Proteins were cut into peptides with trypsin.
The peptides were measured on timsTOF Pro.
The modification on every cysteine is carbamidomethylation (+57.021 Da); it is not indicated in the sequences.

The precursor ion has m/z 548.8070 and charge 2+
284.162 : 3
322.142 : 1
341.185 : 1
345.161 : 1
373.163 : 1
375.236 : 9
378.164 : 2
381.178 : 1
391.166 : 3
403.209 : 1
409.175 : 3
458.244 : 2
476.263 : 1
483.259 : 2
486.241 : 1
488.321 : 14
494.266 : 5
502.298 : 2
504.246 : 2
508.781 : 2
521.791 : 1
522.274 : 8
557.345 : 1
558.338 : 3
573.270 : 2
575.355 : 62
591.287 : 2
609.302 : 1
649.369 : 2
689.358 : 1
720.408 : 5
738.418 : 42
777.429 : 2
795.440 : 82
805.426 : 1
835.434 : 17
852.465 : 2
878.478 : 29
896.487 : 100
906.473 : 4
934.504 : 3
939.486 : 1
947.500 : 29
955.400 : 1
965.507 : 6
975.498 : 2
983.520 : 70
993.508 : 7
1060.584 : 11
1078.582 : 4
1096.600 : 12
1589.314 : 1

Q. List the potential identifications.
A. LSTGYSILSR
P(correct): 99%

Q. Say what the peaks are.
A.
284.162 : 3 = b3-H2O
322.142 : 1 = internal TGY
341.185 : 1 = b4-H2O
345.161 : 1 = ?
373.163 : 1 = ?
375.236 : 9 = y3
378.164 : 2 = ?
381.178 : 1 = ?
391.166 : 3 = ?
403.209 : 1 = ?
409.175 : 3 = internal STGY
458.244 : 2 = ?
476.263 : 1 = ?
483.259 : 2 = y9-H2O++
486.241 : 1 = ?
488.321 : 14 = y4
494.266 : 5 = ?
502.298 : 2 = ?
504.246 : 2 = b5-H2O
508.781 : 2 = ?
521.791 : 1 = ?
522.274 : 8 = ?
557.345 : 1 = y5-H2O
558.338 : 3 = ?
573.270 : 2 = ?
575.355 : 62 = y5
591.287 : 2 = ?
609.302 : 1 = ?
649.369 : 2 = ?
689.358 : 1 = ?
720.408 : 5 = y6-H2O
738.418 : 42 = y6
777.429 : 2 = y7-H2O
795.440 : 82 = y7
805.426 : 1 = ?
835.434 : 17 = ?
852.465 : 2 = ?
878.478 : 29 = y8-H2O
896.487 : 100 = y8
906.473 : 4 = ?
934.504 : 3 = ?
939.486 : 1 = ?
947.500 : 29 = ?
955.400 : 1 = ?
965.507 : 6 = y9-H2O
975.498 : 2 = ?
983.520 : 70 = y9
993.508 : 7 = ?
1060.584 : 11 = ?
1078.582 : 4 = ?
1096.600 : 12 = prec
1589.314 : 1 = ?
Another precursor seems to contribute: YVDAFGNIAK (2+, m/z 549.29): 502.298: y5; 649.369: y6; 835.434: y8; 934.504: y9